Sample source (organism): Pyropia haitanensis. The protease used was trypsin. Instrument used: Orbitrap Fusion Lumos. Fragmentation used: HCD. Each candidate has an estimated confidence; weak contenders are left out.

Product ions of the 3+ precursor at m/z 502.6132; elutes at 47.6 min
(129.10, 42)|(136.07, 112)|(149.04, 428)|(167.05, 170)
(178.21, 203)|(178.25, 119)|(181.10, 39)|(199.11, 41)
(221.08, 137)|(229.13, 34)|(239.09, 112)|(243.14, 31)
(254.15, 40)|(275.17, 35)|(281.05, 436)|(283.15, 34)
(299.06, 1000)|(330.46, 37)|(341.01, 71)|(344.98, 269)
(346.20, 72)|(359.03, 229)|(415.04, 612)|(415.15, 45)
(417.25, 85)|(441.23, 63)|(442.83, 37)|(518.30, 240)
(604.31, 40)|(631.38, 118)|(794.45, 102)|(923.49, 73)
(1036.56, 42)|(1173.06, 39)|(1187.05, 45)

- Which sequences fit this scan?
  ASIPTIEYLTAAGAK - 99%

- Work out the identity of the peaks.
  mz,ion
129.10,y1-18
136.07,immonium Y
254.15,b3-18
275.17,y3
346.20,y4
417.25,y5
518.30,y6
631.38,y7
794.45,y8
923.49,y9
1036.56,y10

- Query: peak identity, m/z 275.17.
  Identity of m/z 275.17: y3 - the last 3 residues (GAK), charge 1+.

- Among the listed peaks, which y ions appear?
  y3, y4, y5, y6, y7, y8, y9 and y10.

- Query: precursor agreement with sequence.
  The error is +2.7 ppm relative to the theoretical m/z of 502.6118.

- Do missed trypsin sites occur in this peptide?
  No missed sites.